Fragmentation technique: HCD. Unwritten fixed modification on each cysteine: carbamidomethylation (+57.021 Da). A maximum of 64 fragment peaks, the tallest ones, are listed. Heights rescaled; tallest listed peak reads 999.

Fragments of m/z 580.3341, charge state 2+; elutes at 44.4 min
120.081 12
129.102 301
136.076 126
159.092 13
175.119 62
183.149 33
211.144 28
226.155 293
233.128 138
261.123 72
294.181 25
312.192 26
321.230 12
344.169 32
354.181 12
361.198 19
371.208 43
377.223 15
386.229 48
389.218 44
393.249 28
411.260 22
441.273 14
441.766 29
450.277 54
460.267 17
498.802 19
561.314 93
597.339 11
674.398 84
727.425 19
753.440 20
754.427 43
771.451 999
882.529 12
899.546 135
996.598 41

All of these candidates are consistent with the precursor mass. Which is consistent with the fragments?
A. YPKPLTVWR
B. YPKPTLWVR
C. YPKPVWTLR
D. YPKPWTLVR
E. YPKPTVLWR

Answer A: YPKPLTVWR. Matching b and y ions: 13 for A, 11 for B, 10 for C, 10 for D and 11 for E.

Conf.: confident
Peak labels: {"136.076": "Imm-Y", "159.092": "Imm-W", "175.119": "y1", "183.149": "int(PL-CO)", "211.144": "int(PL)", "226.155": "int(PK)", "233.128": "a2", "261.123": "b2", "294.181": "int(PLT-H2O)", "312.192": "int(PLT)", "344.169": "y2-NH3", "361.198": "y2", "371.208": "b3-H2O", "377.223": "y6-H2O²⁺", "386.229": "y6²⁺", "389.218": "b3", "411.260": "int(PLTV)", "441.273": "y7-H2O²⁺", "441.766": "y7-NH3²⁺", "450.277": "y7²⁺", "460.267": "y3", "498.802": "y8²⁺", "561.314": "y4", "597.339": "int(PLTVW)", "674.398": "y5", "753.440": "y6-H2O", "754.427": "y6-NH3", "771.451": "y6", "899.546": "y7", "996.598": "y8"}